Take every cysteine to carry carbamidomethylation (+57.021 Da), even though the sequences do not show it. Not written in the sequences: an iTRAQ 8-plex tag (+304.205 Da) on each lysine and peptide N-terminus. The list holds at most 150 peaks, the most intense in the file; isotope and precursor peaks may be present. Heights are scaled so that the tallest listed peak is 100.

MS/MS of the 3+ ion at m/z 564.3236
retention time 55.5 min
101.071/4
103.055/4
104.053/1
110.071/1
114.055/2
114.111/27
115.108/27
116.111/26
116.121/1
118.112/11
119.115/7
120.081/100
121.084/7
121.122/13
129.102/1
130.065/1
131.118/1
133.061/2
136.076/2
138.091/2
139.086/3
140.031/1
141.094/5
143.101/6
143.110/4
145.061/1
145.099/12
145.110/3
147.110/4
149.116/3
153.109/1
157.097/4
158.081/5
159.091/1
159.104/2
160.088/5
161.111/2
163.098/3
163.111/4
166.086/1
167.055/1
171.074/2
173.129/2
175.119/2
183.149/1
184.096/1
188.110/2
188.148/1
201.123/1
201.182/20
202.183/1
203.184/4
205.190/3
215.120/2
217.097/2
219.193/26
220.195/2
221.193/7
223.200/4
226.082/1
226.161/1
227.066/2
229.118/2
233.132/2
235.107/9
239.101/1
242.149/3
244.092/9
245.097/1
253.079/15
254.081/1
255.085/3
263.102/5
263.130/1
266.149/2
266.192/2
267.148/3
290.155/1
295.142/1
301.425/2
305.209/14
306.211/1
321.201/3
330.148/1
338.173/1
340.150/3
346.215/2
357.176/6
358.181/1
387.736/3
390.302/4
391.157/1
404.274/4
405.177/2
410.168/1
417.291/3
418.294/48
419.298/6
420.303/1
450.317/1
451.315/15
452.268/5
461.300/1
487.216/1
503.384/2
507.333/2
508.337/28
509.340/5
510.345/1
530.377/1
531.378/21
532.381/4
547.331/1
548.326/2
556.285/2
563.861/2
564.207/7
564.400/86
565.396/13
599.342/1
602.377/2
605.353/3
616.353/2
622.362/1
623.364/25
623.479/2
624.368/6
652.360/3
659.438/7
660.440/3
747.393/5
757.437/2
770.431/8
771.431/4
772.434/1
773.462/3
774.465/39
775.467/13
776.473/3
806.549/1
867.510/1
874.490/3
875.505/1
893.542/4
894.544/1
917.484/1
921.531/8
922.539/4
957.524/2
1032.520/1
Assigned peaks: y1 +K at 451.315, y1 2+ at 226.161, y2 +G at 508.337, y3 +N[Deamidated] at 623.364, y4 +F at 770.431, y6 +N[Deamidated]F at 1032.520, b1 +L at 418.294, b2 +L at 531.378, b3 +Q at 659.438, b4 +N[Deamidated] at 774.465, b5 +F at 921.531, y3-H2O at 605.353, b4-NH3 at 757.437, a1 at 390.302, a2 at 503.384, a5 at 893.542, internal-N[Deamidated]F-CO at 235.107, internal-LQ at 242.149, internal-QN[Deamidated] at 244.092, internal-N[Deamidated]F at 263.102, internal-FF-CO at 267.148, internal-FF at 295.142, internal-LQN[Deamidated] at 357.176, internal-QN[Deamidated]F at 391.157, internal-N[Deamidated]FF at 410.168, immonium Q at 101.071, intact tag at 305.209, reporter ion at 114.111, reporter ion at 115.108, reporter ion at 116.111, reporter ion at 116.121, reporter ion at 118.112, reporter ion at 119.115, reporter ion at 121.122, internal-QN[Deamidated] iso1 at 245.097, intact tag iso1 at 306.211, internal-LQN[Deamidated] iso1 at 358.181, b1 iso1 at 419.298, b1 iso2 at 420.303, y2 iso1 at 509.340, y2 iso2 at 510.345, b2 iso1 at 532.381, y3 iso1 at 624.368, b3 iso1 at 660.440, y4 iso1 at 771.431, y4 iso2 at 772.434, b4 iso1 at 775.467, b4 iso2 at 776.473, a5 iso1 at 894.544, b5 iso1 at 922.539
Possible identities:
#1 LLQN[Deamidated]FFN[Deamidated]GK: 99%
Precursor mass error: -3.6 ppm | Matched intensity: 47% | Cleavages seen: 8 of 8 | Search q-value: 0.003 | Protein: Heat shock protein 70 (C7M84_020136, A0A423SCR7) | Location: 330-338 | Organism: Penaeus vannamei | Measured neutral mass: 1689.949 Da | Order not fixed by the main ion series: none

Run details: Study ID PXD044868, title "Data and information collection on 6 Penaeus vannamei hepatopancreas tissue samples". This one is from Penaeus vannamei. Experimental condition: material: hepatopancreas; treatment: white spot syndrome virus infection; time: 12 h post infection. Proteolysis was carried out with trypsin. The mass spectrometer was Q Exactive HF.